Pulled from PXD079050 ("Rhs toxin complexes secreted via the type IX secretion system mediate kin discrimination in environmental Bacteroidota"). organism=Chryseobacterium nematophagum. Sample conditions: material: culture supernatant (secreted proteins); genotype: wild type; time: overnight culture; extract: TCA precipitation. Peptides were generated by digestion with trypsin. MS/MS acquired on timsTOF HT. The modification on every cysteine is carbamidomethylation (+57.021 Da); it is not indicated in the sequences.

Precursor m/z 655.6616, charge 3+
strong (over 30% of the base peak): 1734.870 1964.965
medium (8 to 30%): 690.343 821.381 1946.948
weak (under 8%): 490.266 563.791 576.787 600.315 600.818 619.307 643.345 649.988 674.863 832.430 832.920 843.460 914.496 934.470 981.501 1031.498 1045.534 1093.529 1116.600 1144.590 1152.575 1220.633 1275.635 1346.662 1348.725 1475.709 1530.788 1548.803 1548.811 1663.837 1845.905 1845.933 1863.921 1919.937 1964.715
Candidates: {"TEADEAKKSALMAESQQK": 0.99}
Modifications: none | Molecular formula: C80H137N23O32S | Calculated monoisotopic mass: 1963.9521 Da | Error: +5.5 ppm | Share of listed intensity explained: 84% | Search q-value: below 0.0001 | Precursor neutral mass: 1963.963 Da
Peaks accounted for:
m/z 490.27: y4
m/z 619.31: y5 +E
m/z 690.34: y6 +A
m/z 821.38: y7 +M
m/z 934.47: y8 +L
m/z 1220.63: y11 +KSA
m/z 1348.73: y12 +K
m/z 674.86: y12^2
m/z 1548.80: y14 +EA
m/z 1663.84: y15 +D
m/z 832.43: y15^2
m/z 1734.87: y16 +A
m/z 1863.92: y17 +E
m/z 1031.50: b10
m/z 1144.59: b11 +L
m/z 1275.64: b12 +M
m/z 1346.66: b13 +A
m/z 1475.71: b14 +E
m/z 1530.79: y14-H2O
m/z 1845.91: y17-H2O
m/z 563.79: b11-H2O^2
m/z 1116.60: a11
m/z 649.99: precursor-NH3^3
m/z 1964.97: precursor